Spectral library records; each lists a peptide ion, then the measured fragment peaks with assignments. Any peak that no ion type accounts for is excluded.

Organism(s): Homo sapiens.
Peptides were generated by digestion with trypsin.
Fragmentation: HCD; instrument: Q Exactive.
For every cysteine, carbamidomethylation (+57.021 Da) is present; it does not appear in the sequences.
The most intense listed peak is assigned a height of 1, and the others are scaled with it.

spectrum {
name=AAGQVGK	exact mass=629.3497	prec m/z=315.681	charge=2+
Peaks
115.086(1.00) [a2] 488.281(0.56) [y5] 204.134(0.45) [y2] 143.081(0.42) [b2]
303.202(0.37) [y3] 129.102(0.37) [y1-H2O] 186.087(0.37) [internal GQ] 559.318(0.29) [y6]
147.112(0.21) [y1] 257.124(0.17) [internal AGQ] 101.071(0.16) [imm(Q)] 130.086(0.13) [y1-NH3]
129.065(0.10) [internal AG] 186.123(0.09) [y2-H2O] 285.155(0.07) [internal GQV] 414.233(0.05) [y4-NH3]
187.107(0.03) [y2-NH3] 342.176(0.03) [internal GQVG] 471.254(0.03) [y5-NH3]
}
Match confidence: 99%